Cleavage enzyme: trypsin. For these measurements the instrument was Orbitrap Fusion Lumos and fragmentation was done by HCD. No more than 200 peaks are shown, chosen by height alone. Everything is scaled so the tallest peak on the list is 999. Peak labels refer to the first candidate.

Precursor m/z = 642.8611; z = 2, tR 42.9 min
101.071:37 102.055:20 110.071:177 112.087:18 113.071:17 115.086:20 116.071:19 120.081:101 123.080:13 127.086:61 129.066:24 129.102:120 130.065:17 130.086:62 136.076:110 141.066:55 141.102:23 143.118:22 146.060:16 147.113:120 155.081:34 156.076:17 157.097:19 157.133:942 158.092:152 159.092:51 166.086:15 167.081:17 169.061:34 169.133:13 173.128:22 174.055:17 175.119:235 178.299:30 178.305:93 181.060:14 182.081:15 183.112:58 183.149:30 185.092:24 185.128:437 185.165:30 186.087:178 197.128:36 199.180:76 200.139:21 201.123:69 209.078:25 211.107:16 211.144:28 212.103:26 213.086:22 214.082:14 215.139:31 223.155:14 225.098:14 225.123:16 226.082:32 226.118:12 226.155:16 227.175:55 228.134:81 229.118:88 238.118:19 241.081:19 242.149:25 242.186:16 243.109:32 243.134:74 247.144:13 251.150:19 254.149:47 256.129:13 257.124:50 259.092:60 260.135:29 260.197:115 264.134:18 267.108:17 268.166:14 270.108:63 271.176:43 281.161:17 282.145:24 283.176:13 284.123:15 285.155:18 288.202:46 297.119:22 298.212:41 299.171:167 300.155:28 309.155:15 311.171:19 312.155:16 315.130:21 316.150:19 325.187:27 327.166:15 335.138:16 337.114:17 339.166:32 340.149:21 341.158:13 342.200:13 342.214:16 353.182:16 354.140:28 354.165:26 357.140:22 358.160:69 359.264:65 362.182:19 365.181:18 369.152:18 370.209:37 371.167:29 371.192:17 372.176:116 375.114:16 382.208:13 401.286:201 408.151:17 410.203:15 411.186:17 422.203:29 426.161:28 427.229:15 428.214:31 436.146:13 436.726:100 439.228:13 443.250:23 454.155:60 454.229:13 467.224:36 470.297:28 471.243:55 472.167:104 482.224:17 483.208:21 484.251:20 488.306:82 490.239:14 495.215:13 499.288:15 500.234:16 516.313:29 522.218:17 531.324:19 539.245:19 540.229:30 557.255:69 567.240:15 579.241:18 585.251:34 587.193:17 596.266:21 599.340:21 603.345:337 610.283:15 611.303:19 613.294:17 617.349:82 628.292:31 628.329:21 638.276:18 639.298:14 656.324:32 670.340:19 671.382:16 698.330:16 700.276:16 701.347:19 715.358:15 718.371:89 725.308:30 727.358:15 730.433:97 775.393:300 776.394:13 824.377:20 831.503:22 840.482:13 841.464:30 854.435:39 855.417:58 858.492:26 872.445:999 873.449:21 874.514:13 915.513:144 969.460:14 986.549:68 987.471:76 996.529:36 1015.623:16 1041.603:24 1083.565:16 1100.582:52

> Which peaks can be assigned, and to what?
ion	m/z
imm(Q)	101.071
imm(E)	102.055
y1-H2O	129.102
y1-NH3	130.086
y1	147.113
a2	157.133
b2	185.128
y2-H2O	242.186
internal NAG	243.109
internal AGQ	257.124
y2	260.197
a3	271.176
b3-H2O	281.161
b3-NH3	282.145
b3	299.171
internal EEV-H2O	340.149
internal EVI	342.200
a4	342.214
b4-NH3	353.182
internal LEE-H2O	354.165
internal EEV	358.160
y3	359.264
b4	370.209
internal NAGQ	371.167
internal QLE	371.192
internal LEE	372.176
b5-NH3	410.203
b5	427.229
internal GQLE	428.214
y4-H2O	470.297
internal LEEV	471.243
y4	488.306
internal QLEE	500.234
y5-H2O	599.340
y5	617.349
y6	730.433
y7-H2O	840.482
y7-NH3	841.464
y7	858.492
y8	915.513
y9	986.549
y10-NH3	1083.565

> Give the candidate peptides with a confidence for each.
ALNAGQLEEVIK
Probability: 0.99
Close rivals: none

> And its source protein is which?
Uncharacterized protein (O3P69_020038, A0AAW0TK43), residues 70 to 81.

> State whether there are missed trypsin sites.
Missed sites: 0.